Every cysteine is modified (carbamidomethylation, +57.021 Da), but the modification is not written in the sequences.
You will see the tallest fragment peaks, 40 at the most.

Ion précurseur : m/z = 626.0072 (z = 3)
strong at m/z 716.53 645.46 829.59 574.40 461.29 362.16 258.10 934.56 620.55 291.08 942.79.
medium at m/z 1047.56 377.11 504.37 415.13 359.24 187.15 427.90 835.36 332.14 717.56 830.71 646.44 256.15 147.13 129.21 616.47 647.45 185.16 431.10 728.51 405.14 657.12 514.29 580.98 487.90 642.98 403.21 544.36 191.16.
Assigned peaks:
y1	147.13
y3	291.08
y4	362.16
y5	461.29
y6	574.40
y7	645.46
y8	716.53
y9	829.59
y9(2+)	415.13
y10	942.79
b2	187.15
b3	258.10
b4	405.14
b5	504.37
b8	835.36
b9	934.56
b10	1047.56
b11(2+)	580.98
b12(2+)	616.47
y1-H2O	129.21
b13-H2O(2+)	642.98
y7 M+1	646.44
y8 M+1	717.56
y9 M+1	830.71
First choice: ADAFVTDDVLLAALVAGSK (prob. 99%)
Chemical formula: C84H138N20O28
Mass error: +0.4 ppm
Intensity explained: 76%
Backbone bonds with an ion: 14 of 18
Observed mass: 1875.000 Da

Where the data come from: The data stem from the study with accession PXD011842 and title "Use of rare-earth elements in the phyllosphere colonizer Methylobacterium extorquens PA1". Sample: Methylorubrum extorquens PA1. The sample: strain: PA1; material: bacterial cells. Cleaved with trypsin. The mass spectrometer used was Orbitrap Fusion, with HCD as the fragmentation method. Low-resolution MS/MS; allow 0.5 m/z on fragment masses.